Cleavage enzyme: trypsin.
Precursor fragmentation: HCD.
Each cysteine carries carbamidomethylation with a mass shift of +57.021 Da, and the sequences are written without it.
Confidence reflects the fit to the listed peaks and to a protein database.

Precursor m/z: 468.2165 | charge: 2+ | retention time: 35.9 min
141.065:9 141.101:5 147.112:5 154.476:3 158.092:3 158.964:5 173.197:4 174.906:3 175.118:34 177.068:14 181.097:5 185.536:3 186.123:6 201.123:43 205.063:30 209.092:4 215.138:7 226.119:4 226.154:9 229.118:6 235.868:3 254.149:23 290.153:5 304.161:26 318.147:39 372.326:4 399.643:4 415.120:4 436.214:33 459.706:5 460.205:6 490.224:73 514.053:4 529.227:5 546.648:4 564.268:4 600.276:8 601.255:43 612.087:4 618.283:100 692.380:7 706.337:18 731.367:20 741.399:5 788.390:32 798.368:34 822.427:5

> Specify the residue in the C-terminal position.
R, arginine.

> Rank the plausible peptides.
M(+15.99)GLQGEER, 99%

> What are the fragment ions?
175.118: y1, 304.161: y2, 490.224: y4, 618.283: y5, 731.367: y6, 788.390: y7, 205.063: b2, 318.147: b3, 158.092: y1-NH3, 600.276: y5-H2O, 601.255: y5-NH3, 141.065: b2-CH4SO, 254.149: b3-CH4SO, 177.068: a2, 290.153: a3, 436.214: precursor-CH4SO²⁺, 459.706: precursor-NH3²⁺

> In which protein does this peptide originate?
Lipoprotein (B9G79_12735, A0A1Z3NA70, Bdellovibrio bacteriovorus), residues 128 to 135.